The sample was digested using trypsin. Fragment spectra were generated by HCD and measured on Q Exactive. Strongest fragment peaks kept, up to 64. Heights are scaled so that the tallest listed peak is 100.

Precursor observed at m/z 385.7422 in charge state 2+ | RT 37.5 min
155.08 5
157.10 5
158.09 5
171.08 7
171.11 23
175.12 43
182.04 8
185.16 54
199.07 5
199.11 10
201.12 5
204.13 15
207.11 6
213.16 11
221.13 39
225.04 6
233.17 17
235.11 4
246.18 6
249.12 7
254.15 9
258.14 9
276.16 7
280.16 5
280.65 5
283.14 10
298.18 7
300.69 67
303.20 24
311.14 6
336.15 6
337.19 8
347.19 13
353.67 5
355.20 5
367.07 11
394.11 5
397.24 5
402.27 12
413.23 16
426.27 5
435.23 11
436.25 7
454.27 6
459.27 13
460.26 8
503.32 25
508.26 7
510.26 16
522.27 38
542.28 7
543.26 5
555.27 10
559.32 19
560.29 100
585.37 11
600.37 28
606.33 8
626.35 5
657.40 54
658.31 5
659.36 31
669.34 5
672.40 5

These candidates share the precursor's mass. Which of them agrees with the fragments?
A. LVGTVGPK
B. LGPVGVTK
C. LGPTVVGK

Option: C; peptide: LGPTVVGK. Matching b and y ions: 2 for A, 5 for B and 7 for C.

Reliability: 0.99
Peak assignments: 171.11 (b2), 204.13 (y2), 280.16 (int PTV-H2O), 298.18 (int PTV), 300.69 (y6++), 303.20 (y3), 355.20 (int GPTV), 397.24 (int PTVV), 402.27 (y4), 454.27 (int PTVVG), 503.32 (y5), 600.37 (y6)